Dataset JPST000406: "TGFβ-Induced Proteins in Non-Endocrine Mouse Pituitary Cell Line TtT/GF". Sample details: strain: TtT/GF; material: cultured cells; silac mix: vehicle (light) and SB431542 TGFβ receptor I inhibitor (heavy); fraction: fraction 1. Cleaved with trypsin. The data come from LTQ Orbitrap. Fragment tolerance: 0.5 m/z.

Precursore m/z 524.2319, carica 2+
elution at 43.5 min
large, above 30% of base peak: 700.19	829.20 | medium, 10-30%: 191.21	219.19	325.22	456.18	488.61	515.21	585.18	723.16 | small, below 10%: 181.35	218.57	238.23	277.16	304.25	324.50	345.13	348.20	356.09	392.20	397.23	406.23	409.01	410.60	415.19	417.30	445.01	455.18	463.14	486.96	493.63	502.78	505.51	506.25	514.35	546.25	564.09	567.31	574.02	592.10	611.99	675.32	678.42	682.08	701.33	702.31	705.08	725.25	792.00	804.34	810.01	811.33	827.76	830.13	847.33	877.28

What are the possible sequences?
1. AFEDEMSGR[Label:13C(6)]	99%

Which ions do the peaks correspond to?
- y2 +GR[Label:13C(6)], 238.23
- y3 +S, 325.22
- y4 +M, 456.18
- y5 +E, 585.18
- y6 +D, 700.19
- y7 +E, 829.20
- y7^2, 415.19
- y8^2 +F, 488.61
- b2 +AF, 219.19
- b3 +E, 348.20
- b4 +D, 463.14
- b5 +E, 592.10
- b6 +M, 723.16
- y7-18, 811.33
- b5-18, 574.02
- b6-18, 705.08
- a2, 191.21
- parent-18^2, 515.21
- y6 M+1, 701.33
- y7 M+1, 830.13

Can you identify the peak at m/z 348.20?
Peak at m/z 348.20, assigned b3: the first 3 residues (AFE), charge 1+.